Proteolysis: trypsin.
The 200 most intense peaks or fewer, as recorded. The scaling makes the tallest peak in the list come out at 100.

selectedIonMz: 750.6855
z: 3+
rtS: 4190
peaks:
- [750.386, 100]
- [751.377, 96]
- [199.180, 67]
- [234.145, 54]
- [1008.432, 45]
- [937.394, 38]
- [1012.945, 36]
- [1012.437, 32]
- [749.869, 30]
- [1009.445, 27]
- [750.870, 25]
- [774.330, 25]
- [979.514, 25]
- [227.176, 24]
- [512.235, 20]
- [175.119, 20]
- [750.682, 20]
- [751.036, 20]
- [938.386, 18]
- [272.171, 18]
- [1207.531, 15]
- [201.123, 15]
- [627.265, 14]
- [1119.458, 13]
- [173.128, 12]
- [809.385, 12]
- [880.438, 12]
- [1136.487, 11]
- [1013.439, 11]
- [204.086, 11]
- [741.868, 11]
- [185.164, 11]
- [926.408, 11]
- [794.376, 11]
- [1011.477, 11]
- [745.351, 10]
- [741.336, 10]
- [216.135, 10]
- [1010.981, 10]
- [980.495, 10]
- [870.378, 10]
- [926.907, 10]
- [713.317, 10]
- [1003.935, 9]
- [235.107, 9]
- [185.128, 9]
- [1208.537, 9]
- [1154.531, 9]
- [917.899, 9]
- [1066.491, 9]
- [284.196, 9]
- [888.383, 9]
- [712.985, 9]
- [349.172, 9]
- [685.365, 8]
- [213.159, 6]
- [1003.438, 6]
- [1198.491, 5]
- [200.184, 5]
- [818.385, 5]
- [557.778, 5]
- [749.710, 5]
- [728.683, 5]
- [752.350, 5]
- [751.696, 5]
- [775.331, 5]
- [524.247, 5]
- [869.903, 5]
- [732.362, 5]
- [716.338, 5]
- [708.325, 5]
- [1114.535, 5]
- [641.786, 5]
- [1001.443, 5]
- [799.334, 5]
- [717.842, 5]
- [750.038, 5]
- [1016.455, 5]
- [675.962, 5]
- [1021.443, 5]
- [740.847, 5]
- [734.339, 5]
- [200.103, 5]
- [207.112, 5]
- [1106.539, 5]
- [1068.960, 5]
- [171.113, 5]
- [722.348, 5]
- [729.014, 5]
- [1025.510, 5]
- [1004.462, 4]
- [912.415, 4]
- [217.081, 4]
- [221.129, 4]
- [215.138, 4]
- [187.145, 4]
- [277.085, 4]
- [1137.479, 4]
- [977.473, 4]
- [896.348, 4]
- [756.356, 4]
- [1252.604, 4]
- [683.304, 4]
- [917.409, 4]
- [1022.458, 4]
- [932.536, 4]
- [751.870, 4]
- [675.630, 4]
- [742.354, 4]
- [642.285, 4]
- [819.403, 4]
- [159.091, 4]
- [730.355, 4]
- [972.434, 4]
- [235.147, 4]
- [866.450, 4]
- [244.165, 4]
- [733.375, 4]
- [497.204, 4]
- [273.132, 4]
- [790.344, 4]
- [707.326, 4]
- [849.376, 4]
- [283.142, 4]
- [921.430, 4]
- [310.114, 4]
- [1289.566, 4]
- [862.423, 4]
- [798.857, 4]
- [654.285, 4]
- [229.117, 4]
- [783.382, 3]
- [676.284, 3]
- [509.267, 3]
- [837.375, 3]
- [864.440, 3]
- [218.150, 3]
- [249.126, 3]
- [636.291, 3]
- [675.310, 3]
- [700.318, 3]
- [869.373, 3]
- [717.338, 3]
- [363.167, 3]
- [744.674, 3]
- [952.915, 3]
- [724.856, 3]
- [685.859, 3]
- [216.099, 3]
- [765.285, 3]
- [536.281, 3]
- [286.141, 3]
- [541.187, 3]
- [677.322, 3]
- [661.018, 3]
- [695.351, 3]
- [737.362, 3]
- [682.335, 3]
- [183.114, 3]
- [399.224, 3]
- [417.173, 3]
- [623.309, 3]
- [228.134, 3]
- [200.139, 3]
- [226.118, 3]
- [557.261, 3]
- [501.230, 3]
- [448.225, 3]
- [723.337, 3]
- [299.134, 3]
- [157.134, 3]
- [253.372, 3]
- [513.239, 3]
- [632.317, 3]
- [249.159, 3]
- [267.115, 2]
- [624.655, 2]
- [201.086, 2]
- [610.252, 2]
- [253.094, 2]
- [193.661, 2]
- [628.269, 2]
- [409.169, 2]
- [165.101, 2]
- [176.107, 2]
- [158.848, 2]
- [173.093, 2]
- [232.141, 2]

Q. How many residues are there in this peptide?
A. It contains 19 residues.

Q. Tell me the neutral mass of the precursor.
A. 2249.035 Da, which is the difference m/z − 1.00728 multiplied by 3.

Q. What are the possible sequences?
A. IIGDHTDKYAQAYFDYDSK
How sure: very strong
Also possible: none in contention

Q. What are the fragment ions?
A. 171.113 (IG internal) | 199.180 (a_2) | 200.103 (AQ internal) | 200.184 (a_2 iso1) | 207.112 (YA-CO internal) | 216.135 (y_2-H2O) | 217.081 (TD internal) | 227.176 (b_2) | 234.145 (y_2) | 235.107 (YA internal) | 235.147 (y_2 iso1) | 253.094 (DH internal) | 284.196 (b_3) | 286.141 (IGD internal) | 310.114 (GDH internal) | 349.172 (y_3) | 363.167 (YAQ internal) | 399.224 (b_4) | 497.204 (AYFD internal) | 512.235 (y_4) | 513.239 (y_4 iso1) | 536.281 (b_5) | 557.778 (b_10 2+) | 627.265 (y_5) | 628.269 (y_5 iso1) | 712.985 (y_18 3+) | 713.317 (y_18 3+ iso1) | 730.355 (b_13-NH3 2+) | 734.339 (b_7-H2O) | 740.847 (y_12-H2O 2+) | 741.336 (y_12-NH3 2+) | 744.674 (precursor-H2O 3+) | 750.682 (precursor 3+) | 752.350 (b_7) | 774.330 (y_6) | 775.331 (y_6 iso1) | 798.857 (y_13-NH3 2+) | 849.376 (y_14-NH3 2+) | 869.903 (b_15 2+) | 880.438 (b_8) | 917.409 (y_15-H2O 2+) | 917.899 (y_15-NH3 2+) | 926.408 (y_15 2+) | 926.907 (y_15 2+ iso1) | 937.394 (y_7) | 1003.438 (y_17-H2O 2+) | 1003.935 (y_17-NH3 2+) | 1008.432 (y_8) | 1012.437 (y_17 2+) | 1012.945 (y_17 2+ iso1) | 1013.439 (y_17 2+ iso2) | 1025.510 (b_9-H2O) | 1114.535 (b_10) | 1119.458 (y_9-NH3) | 1136.487 (y_9) | 1207.531 (y_10) | 1208.537 (y_10 iso1)